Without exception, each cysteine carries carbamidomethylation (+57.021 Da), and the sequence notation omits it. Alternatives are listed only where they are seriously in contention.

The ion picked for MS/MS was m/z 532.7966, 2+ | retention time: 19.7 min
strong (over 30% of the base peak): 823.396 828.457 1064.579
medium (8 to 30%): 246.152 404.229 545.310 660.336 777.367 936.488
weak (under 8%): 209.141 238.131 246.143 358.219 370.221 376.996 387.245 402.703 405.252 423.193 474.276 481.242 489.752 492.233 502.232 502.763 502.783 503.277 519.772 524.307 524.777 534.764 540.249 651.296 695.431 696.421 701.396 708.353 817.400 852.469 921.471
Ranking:
1. KLYDAIDAR - 90%
Modified residues: none
Chemical formula: C47H77N13O15
Theoretical neutral mass: 1063.5662 Da
Organism: Brucella abortus
Stretches of unproven order: I6-D7, A8-R9
Fragment assignments:
* 246.152 = y2
* 474.276 = y4
* 545.310 = y5
* 660.336 = y6
* 823.396 = y7
* 936.488 = y8
* 405.252 = b3
* 387.245 = b3-H2O
* 1064.579 = p

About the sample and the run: The sample under study is from Brucella abortus. Conditions of this sample: material: cell lysate; extract: Strep-tag affinity pull-down of MpcA (MagStrep XT beads). The enzyme used for digestion was trypsin. Measurements were performed with timsTOF Pro as the instrument.